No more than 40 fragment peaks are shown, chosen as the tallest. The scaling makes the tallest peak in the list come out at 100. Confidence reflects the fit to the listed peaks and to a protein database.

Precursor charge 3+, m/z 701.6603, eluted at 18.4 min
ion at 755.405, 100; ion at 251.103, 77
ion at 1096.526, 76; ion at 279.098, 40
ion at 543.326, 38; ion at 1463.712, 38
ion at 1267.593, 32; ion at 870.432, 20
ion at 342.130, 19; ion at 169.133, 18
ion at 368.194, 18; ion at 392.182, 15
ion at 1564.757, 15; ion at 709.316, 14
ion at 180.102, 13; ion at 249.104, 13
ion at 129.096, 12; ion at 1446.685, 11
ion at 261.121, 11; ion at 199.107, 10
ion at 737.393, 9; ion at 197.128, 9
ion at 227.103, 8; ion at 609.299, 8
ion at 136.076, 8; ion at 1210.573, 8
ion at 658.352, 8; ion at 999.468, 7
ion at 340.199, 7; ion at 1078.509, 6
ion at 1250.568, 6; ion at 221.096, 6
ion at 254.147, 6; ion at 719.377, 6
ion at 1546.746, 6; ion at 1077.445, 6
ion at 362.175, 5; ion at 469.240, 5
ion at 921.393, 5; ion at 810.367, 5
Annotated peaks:
- y5, 543.326
- y6, 658.352
- y7, 755.405
- y8, 870.432
- y9, 999.468
- y10, 1096.526
- y11, 1210.573
- y12, 1267.593
- y14, 1463.712
- y15, 1564.757
- b2, 279.098
- b3, 392.182
- y7-H2O, 737.393
- y10-H2O, 1078.509
- y12-NH3, 1250.568
- y14-NH3, 1446.685
- y15-H2O, 1546.746
- a2, 251.103
- int(PV-CO), 169.133
- int(PV), 197.128
- int(TP), 199.107
- int(PE), 227.103
- int(PNK), 340.199
- int(PED), 342.130
- int(IM[Oxidation]T), 362.175
- int(PVGN), 368.194
- int(PDGPNK), 609.299
- imm Y, 136.076
ID: DYIM[Oxidation]TPVGNPEDPDGPNKK
Posterior probability: 99%
Calculated monoisotopic mass: 2101.9626 Da
Error: -1.7 ppm
Share of listed intensity explained: 86%
Bond coverage: 12 of 18
Order not shown by the fragments: D1-Y2, P6-V7, G15-K19

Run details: Proteolytic enzyme: trypsin.